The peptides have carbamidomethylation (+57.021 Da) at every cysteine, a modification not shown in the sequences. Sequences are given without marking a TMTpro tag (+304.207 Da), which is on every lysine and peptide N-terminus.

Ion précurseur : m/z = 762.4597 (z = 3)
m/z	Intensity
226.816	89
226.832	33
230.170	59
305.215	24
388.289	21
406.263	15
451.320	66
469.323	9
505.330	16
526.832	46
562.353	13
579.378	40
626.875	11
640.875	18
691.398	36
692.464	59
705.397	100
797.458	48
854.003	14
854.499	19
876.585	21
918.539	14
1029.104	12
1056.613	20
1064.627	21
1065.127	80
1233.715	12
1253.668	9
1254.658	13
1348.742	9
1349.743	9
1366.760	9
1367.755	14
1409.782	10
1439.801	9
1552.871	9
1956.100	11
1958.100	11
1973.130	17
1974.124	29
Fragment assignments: b7(2+) 705.40; y1 451.32; y3 692.46; b9(2+) 797.46; b4(2+) 526.83; y2 579.38; tag ion 305.22; y5 876.59; b10(2+) isotope 854.50; b6(2+) 640.88; b2 505.33; b1 406.26; b10(2+) 854.00; y2-NH3 562.35; y8 1233.72; b7 1409.78; b3(2+) 469.32; y9 isotope 1349.74; y9 1348.74
Interpretation: TVKDNNEIALQK
Confidence in the match: 0.99
Formula: C82[13C]21H176N20[15N]6O30 | Calculated mass: 2284.3572 Da | Precursor error: +0.0 ppm | Share of listed intensity explained: 51% | Neutral mass: 2284.357 Da | Stretches of unproven order: I8-A9

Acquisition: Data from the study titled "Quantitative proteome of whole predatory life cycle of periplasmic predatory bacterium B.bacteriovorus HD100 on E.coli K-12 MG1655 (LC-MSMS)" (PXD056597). The sample is from Bdellovibrio bacteriovorus HD100. Experimental condition: strain: HD100 and K-12 MG1655; material: cell pellet; genotype: wild type; medium: Ca/HEPES buffer. The proteins underwent trypsin digestion. Mass spectrometer used: Orbitrap Fusion Lumos.